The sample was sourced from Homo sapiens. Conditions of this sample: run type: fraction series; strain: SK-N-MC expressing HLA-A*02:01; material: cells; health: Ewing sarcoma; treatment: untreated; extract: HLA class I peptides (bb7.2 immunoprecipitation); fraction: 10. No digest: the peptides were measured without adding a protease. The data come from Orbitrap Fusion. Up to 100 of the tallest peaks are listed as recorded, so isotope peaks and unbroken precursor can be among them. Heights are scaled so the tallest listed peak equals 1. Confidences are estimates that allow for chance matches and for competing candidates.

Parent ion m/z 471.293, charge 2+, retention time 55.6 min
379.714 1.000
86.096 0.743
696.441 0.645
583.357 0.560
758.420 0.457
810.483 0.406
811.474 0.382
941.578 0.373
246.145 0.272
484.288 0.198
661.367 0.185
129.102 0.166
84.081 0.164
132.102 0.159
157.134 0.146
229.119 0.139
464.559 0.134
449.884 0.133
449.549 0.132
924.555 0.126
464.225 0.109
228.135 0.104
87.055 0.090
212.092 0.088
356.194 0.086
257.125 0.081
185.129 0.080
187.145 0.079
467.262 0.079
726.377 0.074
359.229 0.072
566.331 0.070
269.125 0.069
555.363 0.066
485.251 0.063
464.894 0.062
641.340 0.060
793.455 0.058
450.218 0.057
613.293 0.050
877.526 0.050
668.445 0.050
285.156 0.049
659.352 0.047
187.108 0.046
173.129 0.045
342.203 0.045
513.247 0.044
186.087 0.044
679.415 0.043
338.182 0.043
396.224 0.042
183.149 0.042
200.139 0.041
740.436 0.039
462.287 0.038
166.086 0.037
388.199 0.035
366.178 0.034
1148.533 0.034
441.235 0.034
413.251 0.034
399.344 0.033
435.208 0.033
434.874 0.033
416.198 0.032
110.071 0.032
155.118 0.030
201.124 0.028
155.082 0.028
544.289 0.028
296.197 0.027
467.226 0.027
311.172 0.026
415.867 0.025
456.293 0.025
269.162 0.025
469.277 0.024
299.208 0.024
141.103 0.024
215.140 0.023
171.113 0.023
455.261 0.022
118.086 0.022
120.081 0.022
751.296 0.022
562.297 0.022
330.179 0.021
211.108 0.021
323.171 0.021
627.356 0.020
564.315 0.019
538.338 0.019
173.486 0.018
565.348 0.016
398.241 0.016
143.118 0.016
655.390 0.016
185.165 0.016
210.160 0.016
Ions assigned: 132.102 (y1 +L) | 246.145 (y2 +N) | 359.229 (y3 +I) | 299.208 (b3 +KVA) | 413.251 (b4 +N) | 484.288 (b5 +A) | 583.357 (b6 +V) | 696.441 (b7 +I) | 810.483 (b8 +N) | 228.135 (y2-H2O) | 229.119 (y2-NH3) | 342.203 (y3-NH3) | 210.160 (b2-H2O) | 396.224 (b4-NH3) | 467.262 (b5-NH3) | 565.348 (b6-H2O) | 566.331 (b6-NH3) | 679.415 (b7-NH3) | 793.455 (b8-NH3) | 456.293 (a5) | 555.363 (a6) | 668.445 (a7) | 462.287 (prec-H2O^2) | 941.578 (prec) | 257.125 (int. ANA) | 285.156 (int. VAN) | 356.194 (int. VANA) | 398.241 (int. NAVI) | 84.081 (imm K-NH3) | 86.096 (imm L/I) | 87.055 (imm N)
Peptide call: KVANAVINL, probability 99%
PTMs: none; Chemical formula: C42H76N12O12; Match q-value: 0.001; Protein: DNA replication ATP-dependent helicase/nuclease DNA2 (DNA2, P51530); Taxon: Homo sapiens; Neutral mass: 940.571 Da